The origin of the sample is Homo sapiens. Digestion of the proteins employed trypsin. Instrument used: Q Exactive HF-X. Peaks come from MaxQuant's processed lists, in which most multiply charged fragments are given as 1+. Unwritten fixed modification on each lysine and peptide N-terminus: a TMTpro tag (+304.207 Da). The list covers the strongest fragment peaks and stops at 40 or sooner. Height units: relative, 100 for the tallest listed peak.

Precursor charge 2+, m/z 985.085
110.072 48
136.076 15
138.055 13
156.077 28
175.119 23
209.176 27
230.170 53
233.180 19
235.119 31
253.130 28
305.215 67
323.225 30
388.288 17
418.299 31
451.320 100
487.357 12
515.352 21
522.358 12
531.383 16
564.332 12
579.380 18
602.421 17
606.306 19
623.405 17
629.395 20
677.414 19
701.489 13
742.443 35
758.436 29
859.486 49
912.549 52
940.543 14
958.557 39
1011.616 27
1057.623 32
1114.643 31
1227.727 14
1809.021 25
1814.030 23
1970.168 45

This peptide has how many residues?
Its length is 12 residues.

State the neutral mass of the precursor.
The value is 1968.155 Da, the product of (m/z − 1.00728) and 2.

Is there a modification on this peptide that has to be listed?
None to report.

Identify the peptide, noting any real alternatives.
PLNETVVGLYQK
Est. probability: 0.99

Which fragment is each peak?
451.320 y1; 305.215 intact tag; 912.549 y5; 859.486 b5; 958.557 b6; 742.443 y3; 1057.623 b7; 1114.643 b8; 758.436 b4; 1011.616 y6; 515.352 b2; 629.395 b3; 579.380 y2; 136.076 imm Y; 940.543 b6-H2O; 1227.727 b9; 487.357 a2

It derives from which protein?
Myosin-2 (MYH2, Q9UKX2), residues 603 to 614; it is shared, with other genes numbering 5.

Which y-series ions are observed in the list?
y1, y2, y3, y5 and y6.